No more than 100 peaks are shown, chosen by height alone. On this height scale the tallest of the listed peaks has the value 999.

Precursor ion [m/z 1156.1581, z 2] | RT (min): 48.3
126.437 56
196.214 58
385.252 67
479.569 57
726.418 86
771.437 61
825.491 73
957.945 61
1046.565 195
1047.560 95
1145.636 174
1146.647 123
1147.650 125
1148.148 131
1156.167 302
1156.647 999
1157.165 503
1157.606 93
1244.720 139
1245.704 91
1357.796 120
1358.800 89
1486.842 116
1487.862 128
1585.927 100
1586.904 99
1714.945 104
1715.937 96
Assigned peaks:
mz,ion
385.252,y3+
771.437,y7+
1046.565,y10+
1145.636,y11+
1244.720,y12+
1357.796,y13+
1486.842,y14+
1585.927,y15+
1714.945,y16+
726.418,b6+
825.491,b7+
1147.650,prec-NH3++
1156.167,prec++
1047.560,y10+ isotope
1146.647,y11+ isotope
1148.148,prec-NH3++ isotope
1358.800,y13+ isotope
1715.937,y16+ isotope
Best candidate: LLQNKEVELVVGFAEGSLPLR
Estimated confidence: 90%
Mass error: +3.0 ppm; Intensity explained: 51%; Protein match: 4Fe-4S dicluster domain-containing protein (SAMN02745219_00971, A0A1M6DM77); Order not shown by the fragments: L1-K5, G12-A14, E15-L18, P19-R21

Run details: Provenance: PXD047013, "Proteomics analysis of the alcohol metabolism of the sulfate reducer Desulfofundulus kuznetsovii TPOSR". The origin of the sample is Desulfofundulus sp. TPOSR. The sample: strain: TPOSR (DSM 110707); genome: GCF_011393055.1; material: cells; treatment: lactate (20 mM) as electron donor; time: mid-exponential phase. The protein sample was treated with trypsin for digestion. Mass spectrometer: Orbitrap Exploris 480. Fragmentation method: HCD.